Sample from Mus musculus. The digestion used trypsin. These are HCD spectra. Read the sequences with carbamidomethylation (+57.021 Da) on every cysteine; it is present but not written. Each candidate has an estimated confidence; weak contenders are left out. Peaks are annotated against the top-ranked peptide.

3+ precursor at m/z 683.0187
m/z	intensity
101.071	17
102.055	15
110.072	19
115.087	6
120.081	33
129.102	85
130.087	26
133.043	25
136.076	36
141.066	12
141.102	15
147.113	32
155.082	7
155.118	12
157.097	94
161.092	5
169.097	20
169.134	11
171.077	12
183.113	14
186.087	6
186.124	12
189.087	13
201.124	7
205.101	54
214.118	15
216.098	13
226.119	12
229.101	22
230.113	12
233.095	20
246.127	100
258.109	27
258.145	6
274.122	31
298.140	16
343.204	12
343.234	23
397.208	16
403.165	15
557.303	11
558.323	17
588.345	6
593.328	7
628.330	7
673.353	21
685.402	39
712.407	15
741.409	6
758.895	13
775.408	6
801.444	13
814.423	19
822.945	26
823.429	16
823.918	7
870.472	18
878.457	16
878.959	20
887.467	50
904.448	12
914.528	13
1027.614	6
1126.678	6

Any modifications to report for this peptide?
Negative.

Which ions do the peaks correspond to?
- y1 +K, 147.113
- y5, 588.345
- y6 +P, 685.402
- y6++, 343.204
- y8 +AN, 870.472
- y11++ +RND, 628.330
- y13++ +LL, 741.409
- y14++ +Y, 822.945
- y15++ +E, 887.467
- b2 +CL, 274.122
- b3 +E, 403.165
- y1-H2O, 129.102
- y1-NH3, 130.087
- y15-H2O++, 878.457
- y15-NH3++, 878.959
- a1, 133.043
- a2, 246.127
- Imm-E, 102.055
- Imm-Y, 136.076

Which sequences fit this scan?
  CLEYLLRNDANPGIRDK, firm, 99%

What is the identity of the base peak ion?
The signal at m/z 246.127 corresponds to a2, namely the first 2 residues (CL), charge 1+, minus CO.

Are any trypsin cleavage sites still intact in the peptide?
2 missed: after R7 and R15.

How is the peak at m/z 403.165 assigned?
The m/z 403.165 peak is b3, meaning the first 3 residues (CLE), charge 1+.

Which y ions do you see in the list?
y1, y5, y6, y8, y11, y13, y14 and y15.